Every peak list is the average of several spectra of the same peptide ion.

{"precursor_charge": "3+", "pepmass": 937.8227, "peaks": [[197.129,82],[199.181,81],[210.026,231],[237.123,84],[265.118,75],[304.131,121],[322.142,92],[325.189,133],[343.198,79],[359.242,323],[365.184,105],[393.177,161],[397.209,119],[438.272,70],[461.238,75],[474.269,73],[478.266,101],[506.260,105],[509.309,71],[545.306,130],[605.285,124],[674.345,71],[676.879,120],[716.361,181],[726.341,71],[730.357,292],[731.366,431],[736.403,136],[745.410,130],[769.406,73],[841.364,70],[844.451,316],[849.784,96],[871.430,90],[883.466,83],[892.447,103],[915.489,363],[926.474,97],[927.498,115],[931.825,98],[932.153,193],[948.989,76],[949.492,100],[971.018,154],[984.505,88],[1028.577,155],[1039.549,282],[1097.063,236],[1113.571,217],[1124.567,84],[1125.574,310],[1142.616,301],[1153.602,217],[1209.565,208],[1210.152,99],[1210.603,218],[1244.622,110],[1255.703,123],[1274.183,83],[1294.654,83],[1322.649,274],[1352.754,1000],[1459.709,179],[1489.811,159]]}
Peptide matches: {"YTGALLDHSGGHIHPLNLAIGEADAIR": "99%"}
Formula: C124H195N37O38
Monoisotopic mass: 2810.4464 Da
Backbone bonds with an ion: 22 of 26
Source protein: Gamma-glutamylputrescine oxidoreductase (puuB, P37906)
Species: Escherichia coli
Peaks accounted for:
* 237.123 = a2
* 265.118 = b2
* 304.131 = b3-H2O
* 322.142 = b3
* 325.189 = internal PLN
* 343.198 = internal TGAL
* 359.242 = y3
* 365.184 = a4
* 393.177 = b4
* 438.272 = internal PLNL
* 474.269 = y4
* 478.266 = a5
* 506.260 = b5
* 509.309 = internal PLNLA
* 545.306 = y5
* 605.285 = b12^2
* 674.345 = y6
* 676.879 = y13^2
* 716.361 = b7-H2O
* 730.357 = b14^2
* 731.366 = y7
* 736.403 = y14-H2O^2
* 745.410 = y14^2
* 844.451 = y8
* 849.784 = y25^3
* 871.430 = b8
* 883.466 = y26^3
* 892.447 = b17^2
* 915.489 = y9
* 927.498 = y18^2
* 931.825 = prec-H2O^3
* 932.153 = prec-NH3^3
* 948.989 = b18^2
* 949.492 = b18^2+i
* 971.018 = y19^2
* 984.505 = b19^2
* 1028.577 = y10
* 1039.549 = y20^2
* 1097.063 = y21^2
* 1142.616 = y11
* 1153.602 = y22^2
* 1209.565 = b12
* 1210.152 = y23^2
* 1255.703 = y12
* 1274.183 = y25^2
* 1294.654 = a13
* 1322.649 = b13
* 1352.754 = y13
* 1459.709 = b14
* 1489.811 = y14

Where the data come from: The sample material stems from Escherichia coli. Precursor fragmentation: HCD.